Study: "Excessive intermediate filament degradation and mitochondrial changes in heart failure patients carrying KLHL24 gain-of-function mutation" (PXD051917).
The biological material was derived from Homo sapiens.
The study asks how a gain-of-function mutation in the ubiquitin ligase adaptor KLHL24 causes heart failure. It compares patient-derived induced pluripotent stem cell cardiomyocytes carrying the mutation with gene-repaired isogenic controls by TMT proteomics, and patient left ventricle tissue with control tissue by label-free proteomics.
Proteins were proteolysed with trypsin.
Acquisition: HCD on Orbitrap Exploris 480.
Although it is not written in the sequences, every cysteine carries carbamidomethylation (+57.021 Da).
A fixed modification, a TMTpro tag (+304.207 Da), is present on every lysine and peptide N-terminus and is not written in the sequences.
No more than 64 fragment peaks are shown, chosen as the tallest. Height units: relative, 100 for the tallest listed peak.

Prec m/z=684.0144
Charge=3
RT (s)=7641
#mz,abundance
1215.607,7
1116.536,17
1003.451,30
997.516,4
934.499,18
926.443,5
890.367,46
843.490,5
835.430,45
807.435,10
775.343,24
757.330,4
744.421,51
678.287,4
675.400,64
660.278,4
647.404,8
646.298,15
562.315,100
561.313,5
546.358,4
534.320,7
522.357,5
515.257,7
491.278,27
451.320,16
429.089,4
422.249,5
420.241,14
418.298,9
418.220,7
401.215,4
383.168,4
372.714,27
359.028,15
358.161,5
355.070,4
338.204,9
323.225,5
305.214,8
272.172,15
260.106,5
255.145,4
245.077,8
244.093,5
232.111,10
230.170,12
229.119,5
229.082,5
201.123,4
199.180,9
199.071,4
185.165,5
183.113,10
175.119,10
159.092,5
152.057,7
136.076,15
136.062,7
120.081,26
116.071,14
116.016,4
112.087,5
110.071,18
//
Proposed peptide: DAALCVLIDEMNERP, very high, 99%
Modifications: only the fixed ones
Elemental formula: C80[13C]7H145N21[15N]2O29S2
Theoretical neutral mass: 2049.0196 Da
Precursor mass error: +0.9 ppm
Share of listed intensity explained: 62%
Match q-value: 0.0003
Neutral mass: 2049.021 Da
What each peak is:
112.087 imm. R-NH3
116.071 y1
201.123 int ID-CO
229.119 int ID
232.111 int CV-CO
244.093 int NE
245.077 int DE
255.145 y2-NH3
260.106 int CV
272.172 y2
305.214 cleaved tag
358.161 int IDE
401.215 y3
420.241 b1
491.278 b2
515.257 y4
534.320 a3
562.315 b3
646.298 y5
647.404 a4
675.400 b4
757.330 y6-H2O
775.343 y6
807.435 a5
835.430 b5
890.367 y7
934.499 b6
1003.451 y8
1116.536 y9
1215.607 y10